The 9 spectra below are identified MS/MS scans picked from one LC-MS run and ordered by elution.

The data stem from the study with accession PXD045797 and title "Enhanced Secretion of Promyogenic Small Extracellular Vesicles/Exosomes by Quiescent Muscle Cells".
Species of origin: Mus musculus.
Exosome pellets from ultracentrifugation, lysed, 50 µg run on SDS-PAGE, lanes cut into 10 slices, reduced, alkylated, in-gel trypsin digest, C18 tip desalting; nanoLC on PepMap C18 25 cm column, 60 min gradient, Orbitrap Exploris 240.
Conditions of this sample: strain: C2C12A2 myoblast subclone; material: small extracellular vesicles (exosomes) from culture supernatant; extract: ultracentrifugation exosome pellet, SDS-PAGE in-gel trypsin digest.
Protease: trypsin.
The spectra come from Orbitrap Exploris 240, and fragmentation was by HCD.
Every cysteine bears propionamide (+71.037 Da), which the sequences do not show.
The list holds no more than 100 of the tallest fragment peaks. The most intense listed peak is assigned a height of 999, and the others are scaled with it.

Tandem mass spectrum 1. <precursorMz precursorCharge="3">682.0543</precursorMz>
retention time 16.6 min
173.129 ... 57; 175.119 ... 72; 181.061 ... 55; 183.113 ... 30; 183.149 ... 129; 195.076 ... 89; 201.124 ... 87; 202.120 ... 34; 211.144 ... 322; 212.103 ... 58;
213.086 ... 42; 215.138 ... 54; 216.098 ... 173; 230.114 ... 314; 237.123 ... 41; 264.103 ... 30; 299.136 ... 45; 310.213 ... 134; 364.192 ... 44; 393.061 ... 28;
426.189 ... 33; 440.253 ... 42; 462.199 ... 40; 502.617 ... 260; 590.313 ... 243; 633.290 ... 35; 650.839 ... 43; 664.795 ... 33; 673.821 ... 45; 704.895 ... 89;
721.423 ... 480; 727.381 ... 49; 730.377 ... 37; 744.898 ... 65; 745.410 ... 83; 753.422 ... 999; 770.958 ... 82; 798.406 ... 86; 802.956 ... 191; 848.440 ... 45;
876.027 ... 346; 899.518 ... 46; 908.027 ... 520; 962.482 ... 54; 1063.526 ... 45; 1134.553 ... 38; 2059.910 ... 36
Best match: TQPLVPPAAM[Oxidation]KPQRPLQR (0.90)
Annotation: 753.42 is y13 2+; 908.03 is y16 2+; 721.42 is y13-CH4SO 2+; 876.03 is y16-CH4SO 2+; 211.14 is PL internal; 230.11 is b2; 802.96 is y14 2+; 310.21 is PLV internal; 183.15 is PL-CO internal; 704.90 is y12 2+; 770.96 is y14-CH4SO 2+; 175.12 is y1; 212.10 is b2-H2O; 899.52 is y16-NH3 2+; 440.25 is b4; 213.09 is b2-NH3; 202.12 is a2

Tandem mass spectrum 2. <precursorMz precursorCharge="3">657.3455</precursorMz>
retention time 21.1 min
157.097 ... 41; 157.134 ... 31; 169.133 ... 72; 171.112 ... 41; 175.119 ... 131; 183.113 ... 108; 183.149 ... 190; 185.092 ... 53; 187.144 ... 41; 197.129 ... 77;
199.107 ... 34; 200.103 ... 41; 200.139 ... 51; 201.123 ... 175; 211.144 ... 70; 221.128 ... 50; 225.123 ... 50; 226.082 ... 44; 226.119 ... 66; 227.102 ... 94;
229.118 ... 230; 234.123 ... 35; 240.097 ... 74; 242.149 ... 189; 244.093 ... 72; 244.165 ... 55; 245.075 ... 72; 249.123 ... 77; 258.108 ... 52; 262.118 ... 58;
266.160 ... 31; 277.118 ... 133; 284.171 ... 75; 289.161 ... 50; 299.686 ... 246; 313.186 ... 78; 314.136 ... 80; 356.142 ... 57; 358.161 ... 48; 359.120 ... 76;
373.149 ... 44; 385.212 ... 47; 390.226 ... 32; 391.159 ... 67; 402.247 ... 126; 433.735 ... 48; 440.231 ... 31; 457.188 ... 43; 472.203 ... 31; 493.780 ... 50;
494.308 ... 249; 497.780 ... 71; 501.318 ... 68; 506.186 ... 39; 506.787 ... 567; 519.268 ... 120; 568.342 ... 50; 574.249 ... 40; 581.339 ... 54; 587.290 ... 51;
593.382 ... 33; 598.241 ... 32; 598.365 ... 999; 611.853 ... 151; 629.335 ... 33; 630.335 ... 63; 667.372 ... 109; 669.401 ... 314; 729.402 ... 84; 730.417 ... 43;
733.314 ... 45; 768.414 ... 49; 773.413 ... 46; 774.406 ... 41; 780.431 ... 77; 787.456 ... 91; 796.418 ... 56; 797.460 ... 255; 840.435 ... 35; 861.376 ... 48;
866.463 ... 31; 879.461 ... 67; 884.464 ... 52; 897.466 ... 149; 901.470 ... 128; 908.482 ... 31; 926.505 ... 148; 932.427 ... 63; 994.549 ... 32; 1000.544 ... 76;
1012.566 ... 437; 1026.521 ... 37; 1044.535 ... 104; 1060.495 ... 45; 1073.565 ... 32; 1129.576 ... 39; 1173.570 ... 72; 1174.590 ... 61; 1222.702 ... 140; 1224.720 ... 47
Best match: LDENFEPIPQGHVPLHK (0.90)
Annotation: 506.79 is y9 2+; 1012.57 is y9; 494.31 is y4; 229.12 is b2; 201.12 is a2; 611.85 is y11 2+; 1222.70 is y11; 519.27 is PQGHV internal; 667.37 is y12-H2O 2+; 787.46 is y7; 359.12 is DEN internal; 284.17 is y2; 391.16 is ENF internal; 630.34 is PIPQGH internal; 358.16 is b3; 373.15 is ENF-H2O internal; 506.19 is DENF internal; 593.38 is y5; 472.20 is b4; 266.16 is y2-H2O

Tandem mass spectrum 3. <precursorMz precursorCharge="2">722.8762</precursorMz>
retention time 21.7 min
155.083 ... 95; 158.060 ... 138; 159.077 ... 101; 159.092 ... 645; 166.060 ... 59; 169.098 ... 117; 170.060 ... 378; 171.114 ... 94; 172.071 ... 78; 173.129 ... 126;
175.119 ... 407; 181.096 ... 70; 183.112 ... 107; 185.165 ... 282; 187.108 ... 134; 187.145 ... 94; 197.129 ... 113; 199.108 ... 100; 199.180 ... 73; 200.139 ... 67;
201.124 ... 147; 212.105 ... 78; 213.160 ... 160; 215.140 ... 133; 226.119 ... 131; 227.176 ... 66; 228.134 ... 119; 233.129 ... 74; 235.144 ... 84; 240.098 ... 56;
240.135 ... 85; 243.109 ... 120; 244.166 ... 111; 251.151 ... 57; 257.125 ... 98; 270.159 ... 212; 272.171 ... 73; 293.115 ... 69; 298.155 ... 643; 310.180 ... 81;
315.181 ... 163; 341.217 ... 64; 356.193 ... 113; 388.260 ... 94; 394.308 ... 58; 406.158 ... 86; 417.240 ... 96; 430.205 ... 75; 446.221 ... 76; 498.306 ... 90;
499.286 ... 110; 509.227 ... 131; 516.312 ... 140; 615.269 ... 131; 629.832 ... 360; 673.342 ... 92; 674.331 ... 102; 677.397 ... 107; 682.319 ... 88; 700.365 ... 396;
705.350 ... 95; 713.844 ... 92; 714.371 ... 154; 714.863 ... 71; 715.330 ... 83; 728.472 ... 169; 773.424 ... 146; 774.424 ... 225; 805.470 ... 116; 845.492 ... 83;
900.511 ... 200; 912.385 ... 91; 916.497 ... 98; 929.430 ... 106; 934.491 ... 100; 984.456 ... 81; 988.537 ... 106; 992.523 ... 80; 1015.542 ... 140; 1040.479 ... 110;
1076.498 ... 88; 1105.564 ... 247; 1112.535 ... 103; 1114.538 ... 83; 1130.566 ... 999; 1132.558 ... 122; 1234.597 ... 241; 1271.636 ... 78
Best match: WKDDGDLVQQLK (0.99)
Annotation: 1130.57 is y10; 159.09 is Imm-W; 298.16 is b2-NH3; 629.83 is y11 2+; 900.51 is y8; 728.47 is y6; 315.18 is b2; 714.37 is p-NH3 2+; 516.31 is y4; 1015.54 is y9; 356.19 is VQQ internal; 1040.48 is b9-NH3; 499.29 is y4-NH3; 929.43 is b8; 388.26 is y3; 498.31 is y4-H2O; 430.21 is b3; 341.22 is LVQ internal

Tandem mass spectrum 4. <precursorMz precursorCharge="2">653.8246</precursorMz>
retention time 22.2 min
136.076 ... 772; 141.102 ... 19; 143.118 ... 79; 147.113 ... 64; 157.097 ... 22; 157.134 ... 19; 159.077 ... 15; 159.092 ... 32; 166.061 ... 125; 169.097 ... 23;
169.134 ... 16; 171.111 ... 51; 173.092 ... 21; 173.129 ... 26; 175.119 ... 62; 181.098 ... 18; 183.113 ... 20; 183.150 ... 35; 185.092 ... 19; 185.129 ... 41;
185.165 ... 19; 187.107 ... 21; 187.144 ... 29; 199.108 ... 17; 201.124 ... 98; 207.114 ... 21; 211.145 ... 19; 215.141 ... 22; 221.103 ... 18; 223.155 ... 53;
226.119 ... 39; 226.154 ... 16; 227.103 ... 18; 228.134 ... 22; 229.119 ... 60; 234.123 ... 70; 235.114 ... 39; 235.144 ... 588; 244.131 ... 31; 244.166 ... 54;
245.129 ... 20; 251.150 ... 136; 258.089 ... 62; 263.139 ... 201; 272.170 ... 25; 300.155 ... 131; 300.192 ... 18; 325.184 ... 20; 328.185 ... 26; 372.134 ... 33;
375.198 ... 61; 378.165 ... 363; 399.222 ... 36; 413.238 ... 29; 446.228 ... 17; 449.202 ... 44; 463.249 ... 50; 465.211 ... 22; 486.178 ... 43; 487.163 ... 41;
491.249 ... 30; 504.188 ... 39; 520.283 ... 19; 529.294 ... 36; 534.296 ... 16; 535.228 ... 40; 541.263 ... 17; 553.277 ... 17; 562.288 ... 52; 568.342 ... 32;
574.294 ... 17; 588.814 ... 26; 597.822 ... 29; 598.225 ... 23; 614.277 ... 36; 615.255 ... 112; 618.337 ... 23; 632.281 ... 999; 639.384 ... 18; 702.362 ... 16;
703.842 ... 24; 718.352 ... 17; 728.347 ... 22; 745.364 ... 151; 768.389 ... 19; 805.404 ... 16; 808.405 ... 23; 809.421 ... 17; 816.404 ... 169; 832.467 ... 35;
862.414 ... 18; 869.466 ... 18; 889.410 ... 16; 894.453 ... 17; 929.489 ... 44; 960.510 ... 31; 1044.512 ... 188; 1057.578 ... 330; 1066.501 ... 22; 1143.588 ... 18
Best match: YVDDGLHFVNK (0.85); or something else (0.15)
Annotation: 136.08 is Imm-Y; 235.14 is a2; 378.17 is b3; 263.14 is b2; 1044.51 is y9; 147.11 is y1; 929.49 is y8; 399.22 is y7-NH3 2+; 244.13 is y2-NH3; 465.21 is b8-H2O 2+; 245.13 is b2-H2O; 1143.59 is y10

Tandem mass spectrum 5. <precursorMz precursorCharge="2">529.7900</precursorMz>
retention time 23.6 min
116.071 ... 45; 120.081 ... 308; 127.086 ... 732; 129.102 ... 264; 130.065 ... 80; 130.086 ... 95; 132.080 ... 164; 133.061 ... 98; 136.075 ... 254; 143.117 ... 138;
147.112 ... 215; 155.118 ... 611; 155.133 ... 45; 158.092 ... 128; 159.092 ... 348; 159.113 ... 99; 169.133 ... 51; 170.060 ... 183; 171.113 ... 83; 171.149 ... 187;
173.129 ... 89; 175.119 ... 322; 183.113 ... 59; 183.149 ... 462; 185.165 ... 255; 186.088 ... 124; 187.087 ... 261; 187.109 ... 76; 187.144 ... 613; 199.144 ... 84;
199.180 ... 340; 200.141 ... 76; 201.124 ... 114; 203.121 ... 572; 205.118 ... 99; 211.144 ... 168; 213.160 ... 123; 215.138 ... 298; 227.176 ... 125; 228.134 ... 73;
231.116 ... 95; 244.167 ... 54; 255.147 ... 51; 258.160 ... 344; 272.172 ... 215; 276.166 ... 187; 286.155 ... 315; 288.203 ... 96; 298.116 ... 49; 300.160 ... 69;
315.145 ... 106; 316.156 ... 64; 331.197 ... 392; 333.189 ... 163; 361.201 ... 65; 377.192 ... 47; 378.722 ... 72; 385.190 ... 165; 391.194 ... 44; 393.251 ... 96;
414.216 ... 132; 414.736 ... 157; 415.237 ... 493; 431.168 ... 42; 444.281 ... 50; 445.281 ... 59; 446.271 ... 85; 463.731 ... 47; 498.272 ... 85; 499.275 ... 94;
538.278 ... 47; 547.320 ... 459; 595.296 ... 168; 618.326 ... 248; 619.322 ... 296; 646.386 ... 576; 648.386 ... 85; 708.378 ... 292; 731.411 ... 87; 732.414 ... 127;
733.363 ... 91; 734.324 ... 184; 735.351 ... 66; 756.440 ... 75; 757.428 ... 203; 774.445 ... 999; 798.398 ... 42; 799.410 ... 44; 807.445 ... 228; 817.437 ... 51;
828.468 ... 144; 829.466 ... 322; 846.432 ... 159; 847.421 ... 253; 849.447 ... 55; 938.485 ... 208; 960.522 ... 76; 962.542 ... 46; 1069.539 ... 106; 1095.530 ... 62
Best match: VMPICLPSK (0.90)
Annotation: 203.12 is a2; 331.20 is y3; 129.10 is y1-H2O; 618.33 is y5; 147.11 is y1; 414.74 is y7 2+; 828.47 is y7; 130.09 is y1-NH3; 231.12 is b2; 731.41 is y6; 444.28 is y4

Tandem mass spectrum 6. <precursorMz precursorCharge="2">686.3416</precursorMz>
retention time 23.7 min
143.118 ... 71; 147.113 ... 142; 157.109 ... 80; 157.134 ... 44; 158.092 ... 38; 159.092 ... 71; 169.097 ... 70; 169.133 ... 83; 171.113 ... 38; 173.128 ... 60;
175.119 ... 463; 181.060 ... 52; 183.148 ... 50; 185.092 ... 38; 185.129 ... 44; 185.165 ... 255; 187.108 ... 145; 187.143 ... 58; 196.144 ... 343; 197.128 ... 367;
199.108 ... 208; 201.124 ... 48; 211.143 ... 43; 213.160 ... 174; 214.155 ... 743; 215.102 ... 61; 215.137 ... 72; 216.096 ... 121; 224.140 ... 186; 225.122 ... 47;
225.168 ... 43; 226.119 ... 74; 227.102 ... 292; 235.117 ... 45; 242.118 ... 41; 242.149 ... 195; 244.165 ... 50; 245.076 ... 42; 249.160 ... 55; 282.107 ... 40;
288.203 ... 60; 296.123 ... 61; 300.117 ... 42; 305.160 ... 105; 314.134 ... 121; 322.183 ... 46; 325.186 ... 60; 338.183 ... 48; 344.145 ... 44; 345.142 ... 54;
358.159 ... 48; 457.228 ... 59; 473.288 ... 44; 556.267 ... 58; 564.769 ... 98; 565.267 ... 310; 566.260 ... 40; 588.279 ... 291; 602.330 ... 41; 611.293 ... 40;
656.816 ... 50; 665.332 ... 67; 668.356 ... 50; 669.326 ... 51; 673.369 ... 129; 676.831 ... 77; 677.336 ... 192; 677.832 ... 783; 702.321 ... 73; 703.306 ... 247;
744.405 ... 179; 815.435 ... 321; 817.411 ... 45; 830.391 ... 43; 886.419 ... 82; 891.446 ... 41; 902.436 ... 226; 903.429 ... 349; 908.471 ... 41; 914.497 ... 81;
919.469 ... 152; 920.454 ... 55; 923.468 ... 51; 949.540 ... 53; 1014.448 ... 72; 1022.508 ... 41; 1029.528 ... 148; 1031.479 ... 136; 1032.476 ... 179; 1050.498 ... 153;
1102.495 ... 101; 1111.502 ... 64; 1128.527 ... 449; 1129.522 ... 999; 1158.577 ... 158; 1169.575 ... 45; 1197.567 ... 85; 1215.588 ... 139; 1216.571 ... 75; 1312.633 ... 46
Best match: RISEQFSAMFR (0.99)
Annotation: 677.83 is p-NH3 2+; 175.12 is y1; 902.44 is b8-NH3; 677.34 is p-H2O 2+; 1032.48 is b9-H2O; 1050.50 is b9; 919.47 is b8; 1215.59 is y10; 305.16 is y2-NH3; 1102.50 is y9; 1197.57 is b10; 886.42 is y7; 157.11 is y1-H2O; 322.18 is y2; 1169.58 is a10; 1022.51 is a9; 611.29 is y5; 158.09 is y1-NH3
Probable co-eluting peptide: QLPESLNSYYR [z=2] - 242.15 is b2; 338.18 is y2; 588.28 is y4; 668.36 is b6; 702.32 is y5; 1031.48 is y8; 1128.53 is y9

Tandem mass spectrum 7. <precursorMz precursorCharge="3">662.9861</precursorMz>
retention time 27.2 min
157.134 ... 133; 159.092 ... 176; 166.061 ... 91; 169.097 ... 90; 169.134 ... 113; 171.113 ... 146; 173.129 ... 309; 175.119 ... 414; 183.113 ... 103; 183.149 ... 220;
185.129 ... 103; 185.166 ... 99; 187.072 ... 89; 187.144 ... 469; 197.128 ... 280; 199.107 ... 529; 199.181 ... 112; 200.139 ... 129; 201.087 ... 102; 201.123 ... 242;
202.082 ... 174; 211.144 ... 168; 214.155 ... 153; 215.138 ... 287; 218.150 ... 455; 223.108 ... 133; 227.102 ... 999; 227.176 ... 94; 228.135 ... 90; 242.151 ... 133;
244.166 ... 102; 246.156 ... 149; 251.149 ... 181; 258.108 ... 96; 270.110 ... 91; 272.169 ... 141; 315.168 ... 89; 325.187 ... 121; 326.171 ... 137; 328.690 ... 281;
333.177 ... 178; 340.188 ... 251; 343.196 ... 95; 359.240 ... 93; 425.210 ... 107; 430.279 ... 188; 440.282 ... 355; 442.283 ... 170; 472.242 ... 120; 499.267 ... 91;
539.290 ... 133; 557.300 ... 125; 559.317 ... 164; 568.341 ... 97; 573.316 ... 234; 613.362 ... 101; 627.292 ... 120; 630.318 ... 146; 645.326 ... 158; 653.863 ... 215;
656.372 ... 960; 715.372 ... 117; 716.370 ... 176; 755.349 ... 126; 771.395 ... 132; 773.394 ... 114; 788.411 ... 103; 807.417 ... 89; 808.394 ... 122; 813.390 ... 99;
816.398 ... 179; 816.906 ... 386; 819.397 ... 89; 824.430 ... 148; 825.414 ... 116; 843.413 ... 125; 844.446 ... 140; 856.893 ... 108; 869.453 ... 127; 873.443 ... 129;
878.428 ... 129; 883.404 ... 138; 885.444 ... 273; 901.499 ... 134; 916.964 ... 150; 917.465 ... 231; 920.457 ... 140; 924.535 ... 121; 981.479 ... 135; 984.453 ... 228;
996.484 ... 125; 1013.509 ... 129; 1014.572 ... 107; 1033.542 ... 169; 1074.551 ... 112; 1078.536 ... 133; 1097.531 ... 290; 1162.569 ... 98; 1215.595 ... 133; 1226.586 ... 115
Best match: TLQELEEMQNDPEAIAR (0.99)
Annotation: 656.37 is y6; 187.14 is a2; 175.12 is y1; 215.14 is b2; 328.69 is y6 2+; 197.13 is b2-H2O; 885.44 is y8; 430.28 is y4; 559.32 is y5; 246.16 is y2; 326.17 is b3-NH3; 771.40 is y7; 1013.51 is y9; 996.48 is y9-NH3; 843.41 is b7; 325.19 is b3-H2O; 472.24 is b4; 825.41 is b7-H2O; 343.20 is b3; 359.24 is y3

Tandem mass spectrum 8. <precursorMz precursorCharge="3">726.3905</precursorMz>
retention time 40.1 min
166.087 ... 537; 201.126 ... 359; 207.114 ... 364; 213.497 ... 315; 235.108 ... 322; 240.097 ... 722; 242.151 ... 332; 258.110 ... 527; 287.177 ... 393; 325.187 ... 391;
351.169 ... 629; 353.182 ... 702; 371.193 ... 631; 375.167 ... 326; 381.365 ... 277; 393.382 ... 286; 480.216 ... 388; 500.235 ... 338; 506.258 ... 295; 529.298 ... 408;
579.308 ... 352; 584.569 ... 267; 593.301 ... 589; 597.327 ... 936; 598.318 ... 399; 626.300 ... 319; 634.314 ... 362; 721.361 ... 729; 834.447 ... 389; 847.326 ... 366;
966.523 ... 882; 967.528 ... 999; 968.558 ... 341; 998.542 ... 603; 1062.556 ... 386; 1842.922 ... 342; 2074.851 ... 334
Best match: FSSALQPGTLLDLLQIEGM[Oxidation]K (0.90)
Annotation: 597.33 is PGTLLD internal; 721.36 is y6; 353.18 is QIE-H2O internal; 371.19 is QIE internal; 351.17 is y3; 593.30 is y5; 529.30 is y5-CH4SO; 834.45 is y7; 480.22 is y4; 1062.56 is y9; 207.11 is a2; 634.31 is b6; 579.31 is y10-H2O 2+; 375.17 is b4-H2O; 235.11 is b2; 506.26 is b5

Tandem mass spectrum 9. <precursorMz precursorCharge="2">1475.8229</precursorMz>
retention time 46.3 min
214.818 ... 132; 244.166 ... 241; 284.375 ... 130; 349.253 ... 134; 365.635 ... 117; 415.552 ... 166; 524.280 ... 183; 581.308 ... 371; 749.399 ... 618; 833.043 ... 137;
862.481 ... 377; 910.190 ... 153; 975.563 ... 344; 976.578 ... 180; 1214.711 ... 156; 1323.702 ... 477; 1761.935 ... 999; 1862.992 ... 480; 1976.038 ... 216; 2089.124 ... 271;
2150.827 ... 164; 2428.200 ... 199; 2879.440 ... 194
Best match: [Gln->pyro-Glu]-QLLWGPALLITPVLEPGKTEVTGYFPK (0.90)
Annotation: 1761.94 is y16; 749.40 is b7; 1862.99 is y17; 1323.70 is y12; 862.48 is b8; 581.31 is b5; 975.56 is b9; 2089.12 is y19; 244.17 is y2; 524.28 is b4